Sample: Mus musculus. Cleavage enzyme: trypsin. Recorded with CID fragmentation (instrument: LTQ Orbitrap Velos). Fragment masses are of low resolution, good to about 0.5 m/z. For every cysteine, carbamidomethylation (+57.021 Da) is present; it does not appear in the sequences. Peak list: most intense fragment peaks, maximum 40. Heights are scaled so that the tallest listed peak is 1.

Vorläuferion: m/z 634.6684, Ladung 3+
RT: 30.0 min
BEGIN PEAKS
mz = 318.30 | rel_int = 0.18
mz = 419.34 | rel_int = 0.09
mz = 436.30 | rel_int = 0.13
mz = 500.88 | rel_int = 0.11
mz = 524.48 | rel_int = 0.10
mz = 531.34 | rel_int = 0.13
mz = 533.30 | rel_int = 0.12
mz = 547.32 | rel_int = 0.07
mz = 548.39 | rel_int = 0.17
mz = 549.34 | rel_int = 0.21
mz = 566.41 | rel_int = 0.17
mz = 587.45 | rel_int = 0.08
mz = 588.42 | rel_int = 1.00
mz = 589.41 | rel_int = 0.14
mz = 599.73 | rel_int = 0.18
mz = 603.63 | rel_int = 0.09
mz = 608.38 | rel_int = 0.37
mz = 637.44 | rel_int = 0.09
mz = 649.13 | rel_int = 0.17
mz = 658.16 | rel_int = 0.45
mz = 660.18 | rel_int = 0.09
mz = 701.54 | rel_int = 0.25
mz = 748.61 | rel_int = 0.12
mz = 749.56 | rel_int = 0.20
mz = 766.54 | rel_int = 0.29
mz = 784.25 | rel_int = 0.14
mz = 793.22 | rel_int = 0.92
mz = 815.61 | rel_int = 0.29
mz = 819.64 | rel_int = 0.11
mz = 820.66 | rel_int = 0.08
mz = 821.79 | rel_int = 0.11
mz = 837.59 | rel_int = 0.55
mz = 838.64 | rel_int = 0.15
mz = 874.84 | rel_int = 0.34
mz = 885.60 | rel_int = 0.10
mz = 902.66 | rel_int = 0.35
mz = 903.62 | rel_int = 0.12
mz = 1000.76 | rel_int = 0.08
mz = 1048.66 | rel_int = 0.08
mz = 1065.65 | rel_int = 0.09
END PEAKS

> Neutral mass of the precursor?
1900.983 Da, calculated as (m/z − 1.00728) × 3.

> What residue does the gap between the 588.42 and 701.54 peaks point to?
That is a gap of 113.12, so it matches leucine or isoleucine (L/I) (residue mass 113.08).

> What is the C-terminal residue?
Lysine (K).

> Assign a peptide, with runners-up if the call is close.
QNPLLAEAYSNLGNVYK[Label:13C(6)15N(2)]
Estimated confidence: almost certain

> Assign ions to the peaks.
mz,ion
318.30,y2
419.34,b8(2+)
436.30,b4-NH3
500.88,b9(2+)
524.48,y9-H2O(2+)
531.34,y4
533.30,y9(2+)
548.39,b5-H2O
549.34,b5-NH3
566.41,b5
588.42,y5
589.41,y5 iso1
637.44,b6
649.13,b12-H2O(2+)
658.16,b12(2+)
701.54,y6
748.61,b7-H2O
749.56,b7-NH3
766.54,b7
784.25,b15-H2O(2+)
793.22,b15(2+)
815.61,y7
837.59,b8
838.64,b8 iso1
874.84,b16(2+)
885.60,y8-NH3
902.66,y8
903.62,y8 iso1
1000.76,b9
1048.66,y9-NH3
1065.65,y9